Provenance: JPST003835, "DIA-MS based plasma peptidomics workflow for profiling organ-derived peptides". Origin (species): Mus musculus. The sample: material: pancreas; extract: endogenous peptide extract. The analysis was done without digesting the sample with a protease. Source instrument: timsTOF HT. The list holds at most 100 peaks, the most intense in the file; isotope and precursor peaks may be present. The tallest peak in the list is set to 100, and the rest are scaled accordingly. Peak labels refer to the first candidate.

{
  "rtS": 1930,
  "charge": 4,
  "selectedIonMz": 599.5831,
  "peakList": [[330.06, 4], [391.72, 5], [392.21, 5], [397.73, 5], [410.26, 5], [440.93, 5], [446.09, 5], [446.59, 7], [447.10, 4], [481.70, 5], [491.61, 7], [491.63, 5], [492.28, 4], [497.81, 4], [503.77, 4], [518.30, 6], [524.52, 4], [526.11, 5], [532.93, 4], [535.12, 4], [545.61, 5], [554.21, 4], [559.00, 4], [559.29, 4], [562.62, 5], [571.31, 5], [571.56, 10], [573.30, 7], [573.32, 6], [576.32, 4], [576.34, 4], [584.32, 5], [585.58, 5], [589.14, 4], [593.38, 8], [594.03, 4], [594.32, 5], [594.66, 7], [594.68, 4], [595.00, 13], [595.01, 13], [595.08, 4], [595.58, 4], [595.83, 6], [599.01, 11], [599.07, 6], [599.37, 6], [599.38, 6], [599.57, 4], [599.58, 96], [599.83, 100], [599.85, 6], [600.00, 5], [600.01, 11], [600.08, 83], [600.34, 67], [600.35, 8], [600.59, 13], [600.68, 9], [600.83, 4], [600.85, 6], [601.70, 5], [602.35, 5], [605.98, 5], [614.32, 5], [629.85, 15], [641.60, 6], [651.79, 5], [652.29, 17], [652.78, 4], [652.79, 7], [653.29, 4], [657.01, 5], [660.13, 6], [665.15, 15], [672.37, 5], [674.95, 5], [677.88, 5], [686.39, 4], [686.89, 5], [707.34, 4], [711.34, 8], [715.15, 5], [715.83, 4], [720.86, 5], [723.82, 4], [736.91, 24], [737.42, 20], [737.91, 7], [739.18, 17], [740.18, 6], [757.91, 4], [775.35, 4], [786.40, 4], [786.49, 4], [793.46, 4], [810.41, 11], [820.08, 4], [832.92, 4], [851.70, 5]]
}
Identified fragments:
y9++: 573.30
y10++ +L: 629.85
y11++ +L: 686.39
y12++ +T: 736.91
y12+++: 491.61
y13++ +L: 793.46
b4+: 410.26
b7+ +EGD: 711.34
b8+ +V: 810.41
y11-NH3++: 677.88
b10-H2O++: 503.77
p-H2O++++: 595.08
p++++: 599.58
p++++ 13C: 599.83
y11++ 13C: 686.89
y12++ 13C: 737.42
y12++ 13C2: 737.91
Best candidate: GPVREGDVLTLLESEREARRL
Probability correct: 0.90
Alternatives: n/a
Molecular formula: C101H175N33O34
Error: +2.2 ppm
Matched intensity: 34%
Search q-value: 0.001
Precursor neutral mass: 2394.303 Da
Residues the ladder does not order: G1-R4, E5-D7, E13-L21